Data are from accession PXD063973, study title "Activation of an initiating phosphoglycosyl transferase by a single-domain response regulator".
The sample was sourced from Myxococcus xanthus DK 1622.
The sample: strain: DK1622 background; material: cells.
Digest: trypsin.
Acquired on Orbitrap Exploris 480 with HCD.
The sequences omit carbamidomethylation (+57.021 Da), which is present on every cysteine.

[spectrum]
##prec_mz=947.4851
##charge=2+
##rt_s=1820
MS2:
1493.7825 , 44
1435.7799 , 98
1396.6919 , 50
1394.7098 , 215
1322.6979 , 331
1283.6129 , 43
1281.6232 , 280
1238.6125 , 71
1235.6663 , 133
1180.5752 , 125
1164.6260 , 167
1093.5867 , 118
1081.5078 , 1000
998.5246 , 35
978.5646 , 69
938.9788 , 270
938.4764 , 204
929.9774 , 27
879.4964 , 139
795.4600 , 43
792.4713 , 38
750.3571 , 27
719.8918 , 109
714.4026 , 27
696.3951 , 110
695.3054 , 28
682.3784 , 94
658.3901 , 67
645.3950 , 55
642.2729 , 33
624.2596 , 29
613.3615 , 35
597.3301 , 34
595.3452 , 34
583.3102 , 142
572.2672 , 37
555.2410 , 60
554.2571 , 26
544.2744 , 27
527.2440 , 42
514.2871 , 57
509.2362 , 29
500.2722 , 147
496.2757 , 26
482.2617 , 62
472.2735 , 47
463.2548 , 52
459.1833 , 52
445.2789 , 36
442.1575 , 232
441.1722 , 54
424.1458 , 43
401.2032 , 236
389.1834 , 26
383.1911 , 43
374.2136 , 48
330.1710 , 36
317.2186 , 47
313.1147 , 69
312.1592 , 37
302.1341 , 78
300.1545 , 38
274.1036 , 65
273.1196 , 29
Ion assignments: {"y13": 1322.6979, "prec-17(2+)": 938.9788, "internal EISA": 401.2032, "b5-17": 442.1575, "prec-18(2+)": 938.4764, "y11": 1164.6260, "y8": 879.4964, "y12": 1235.6663, "y10": 1093.5867, "y14": 1435.7799, "internal DVS": 302.1341, "y9": 978.5646, "b4-17": 313.1147, "internal SGE": 274.1036, "b6-17": 555.2410, "y6": 645.3950, "b5-18": 441.1722, "b5": 459.1833, "y3": 317.2186, "internal GEI": 300.1545, "b6": 572.2672, "y4": 445.2789, "b7-17": 642.2729, "b3": 273.1196, "a6": 544.2744, "b6-18": 554.2571}
Proposed peptide: QGSGEISAADVSFSLQGIK
Certainty: high
Theoretical neutral mass: 1892.9480 Da
Mass error: +4.1 ppm
Share of listed intensity explained: 44%
Bonds covered: 11 of 18
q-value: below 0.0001
Protein: UDP-N-acetylmuramoyl-L-alanyl-D-glutamate--2,6-diaminopimelate ligase (murE, Q1D0S5)
Position in protein: 262-280
Order taken from the database: Q1-S3, G4-E5, S12-F13, S14-L15, G17-K19